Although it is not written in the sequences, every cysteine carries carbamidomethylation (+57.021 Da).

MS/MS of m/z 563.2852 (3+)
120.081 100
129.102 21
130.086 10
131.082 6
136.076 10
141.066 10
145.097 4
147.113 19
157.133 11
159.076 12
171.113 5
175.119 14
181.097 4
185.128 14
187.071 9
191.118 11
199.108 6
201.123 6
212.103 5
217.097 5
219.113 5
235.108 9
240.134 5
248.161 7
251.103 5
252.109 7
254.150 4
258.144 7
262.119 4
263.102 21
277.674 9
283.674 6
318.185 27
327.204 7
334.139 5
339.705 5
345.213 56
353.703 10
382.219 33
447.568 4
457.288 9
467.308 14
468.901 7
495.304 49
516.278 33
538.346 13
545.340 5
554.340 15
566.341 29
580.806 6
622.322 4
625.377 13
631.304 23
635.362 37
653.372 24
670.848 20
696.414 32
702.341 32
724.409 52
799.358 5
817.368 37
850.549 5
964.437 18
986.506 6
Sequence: RGPAIASAFDADGNPTK [0.99]
Chemical formula: C72H114N22O25; Monoisotopic mass: 1686.8325 Da; Precursor mass error: +0.7 ppm; Matched intensity: 84%; Backbone bonds with an ion: 12 of 16; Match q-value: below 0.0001; Protein: Glycine--tRNA ligase beta subunit (glyS, B6EGT3); Location: 72-88; Taxon: Aliivibrio salmonicida; Measured neutral mass: 1686.834 Da
Fragment matches:
immonium F	120.081
y1-H2O	129.102
y1-NH3	130.086
int. AS-CO	131.082
int. AS-H2O	141.066
y1	147.113
int. AI-CO	157.133
int. AS	159.076
int. PT-CO	171.113
int. PT-H2O	181.097
int. AI	185.128
int. DA	187.071
int. AF-CO	191.118
int. PT	199.108
int. NP	212.103
int. AF	219.113
int. FD-CO	235.108
y2	248.161
int. FD	263.102
b6 2+	283.674
b7-H2O 2+	318.185
y3-H2O	327.204
int. AFD	334.139
y3	345.213
b8-H2O 2+	353.703
b4	382.219
a5	467.308
b5	495.304
y5	516.278
a6	538.346
b6	566.341
a7	625.377
y6	631.304
b7-H2O	635.362
b7	653.372
a8	696.414
y7	702.341
b8	724.409
y8-H2O	799.358
y8	817.368
y9	964.437
b10	986.506

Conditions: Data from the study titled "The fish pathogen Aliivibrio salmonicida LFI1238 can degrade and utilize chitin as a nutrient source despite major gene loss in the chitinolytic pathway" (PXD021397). Taxonomy: Aliivibrio salmonicida LFI1238. The study tests whether the fish pathogen Aliivibrio salmonicida LFI1238 can degrade and use chitin despite gene decay in its chitinolytic pathway. Proteomics was done on cultures grown on beta-chitin as the sole carbon source, split into supernatant, cell pellet and substrate-bound fractions, to detect the chitinase and lytic polysaccharide monooxygenases. Sample details: strain: LFI1238; medium: minimal medium with 1% beta-chitin as sole carbon source; time: mid-exponential phase. Cleaved with trypsin. Fragment spectra were generated by HCD and measured on Q Exactive.